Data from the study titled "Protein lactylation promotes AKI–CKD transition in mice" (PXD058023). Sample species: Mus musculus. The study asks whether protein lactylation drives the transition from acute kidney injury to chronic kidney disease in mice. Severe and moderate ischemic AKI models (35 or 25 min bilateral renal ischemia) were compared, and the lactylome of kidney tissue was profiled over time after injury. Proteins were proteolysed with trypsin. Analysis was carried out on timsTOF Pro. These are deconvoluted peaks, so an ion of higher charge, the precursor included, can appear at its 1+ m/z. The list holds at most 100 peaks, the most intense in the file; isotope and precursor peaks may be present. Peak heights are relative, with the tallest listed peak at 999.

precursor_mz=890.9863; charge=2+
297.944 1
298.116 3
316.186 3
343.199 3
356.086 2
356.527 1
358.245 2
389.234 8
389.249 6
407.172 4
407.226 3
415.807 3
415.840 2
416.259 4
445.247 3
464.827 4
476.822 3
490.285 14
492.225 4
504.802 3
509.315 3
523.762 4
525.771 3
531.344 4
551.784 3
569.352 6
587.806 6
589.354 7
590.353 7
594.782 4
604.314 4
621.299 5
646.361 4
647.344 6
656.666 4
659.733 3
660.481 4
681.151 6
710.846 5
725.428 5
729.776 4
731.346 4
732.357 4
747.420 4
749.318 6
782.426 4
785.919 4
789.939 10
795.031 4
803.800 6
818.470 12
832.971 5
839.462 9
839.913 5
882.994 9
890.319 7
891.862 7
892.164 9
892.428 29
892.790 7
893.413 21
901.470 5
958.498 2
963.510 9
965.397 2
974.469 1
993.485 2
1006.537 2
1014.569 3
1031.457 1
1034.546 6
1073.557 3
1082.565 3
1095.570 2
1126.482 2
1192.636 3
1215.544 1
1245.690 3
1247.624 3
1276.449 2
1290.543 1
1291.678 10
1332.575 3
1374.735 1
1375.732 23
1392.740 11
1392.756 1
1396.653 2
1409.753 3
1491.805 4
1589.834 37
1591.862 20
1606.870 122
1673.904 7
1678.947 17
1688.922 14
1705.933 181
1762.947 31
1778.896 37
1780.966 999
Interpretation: KPMVLGHEAAGTVTK[+86.0368]VG, 0.40; alternatively other, 0.60
Observed mass: 1779.958 Da
Labelled peaks:
389.23  y3
490.29  y4
589.35  y5
747.42  y7
818.47  y8
445.25  y9++
569.35  b5
963.51  b9
1034.55  b10
1192.64  b12
1291.68  b13
1392.74  b14
1606.87  b15
1705.93  b16
1073.56  b11-H2O
587.81  b12-H2O++
1374.74  b14-H2O
1375.73  b14-NH3
1589.83  b15-NH3
1688.92  b16-NH3
1780.97  p